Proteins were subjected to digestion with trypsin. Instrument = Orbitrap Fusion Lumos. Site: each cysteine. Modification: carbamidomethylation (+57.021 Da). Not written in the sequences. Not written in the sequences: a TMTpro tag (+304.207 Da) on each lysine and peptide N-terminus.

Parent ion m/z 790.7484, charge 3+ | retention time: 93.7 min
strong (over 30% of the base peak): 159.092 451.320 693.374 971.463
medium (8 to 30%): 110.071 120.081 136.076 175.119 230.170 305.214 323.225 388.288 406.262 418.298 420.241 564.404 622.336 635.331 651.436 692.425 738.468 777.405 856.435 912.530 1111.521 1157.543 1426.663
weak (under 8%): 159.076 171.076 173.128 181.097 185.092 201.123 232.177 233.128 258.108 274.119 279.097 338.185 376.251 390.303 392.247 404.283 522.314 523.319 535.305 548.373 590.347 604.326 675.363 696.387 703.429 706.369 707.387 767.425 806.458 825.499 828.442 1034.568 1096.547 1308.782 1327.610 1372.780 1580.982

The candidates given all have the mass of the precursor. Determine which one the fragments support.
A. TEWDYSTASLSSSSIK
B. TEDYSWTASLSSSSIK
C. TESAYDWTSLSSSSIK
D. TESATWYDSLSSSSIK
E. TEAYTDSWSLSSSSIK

Answer: C, TESAYDWTSLSSSSIK.

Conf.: very high, 99%
Ions assigned:
- 451.320: y1
- 564.404: y2
- 651.436: y3
- 738.468: y4
- 825.499: y5
- 912.530: y6
- 406.262: b1
- 535.305: b2
- 622.336: b3
- 693.374: b4
- 856.435: b5
- 971.463: b6
- 1157.543: b7
- 604.326: b3-H2O
- 675.363: b4-H2O
- 1327.610: b9-H2O
- 828.442: a5
- 159.076: internal SA
- 173.128: internal SL-CO
- 201.123: internal SL
- 279.097: internal YD
- 136.076: imm. Y
- 159.092: imm. W
- 305.214: whole tag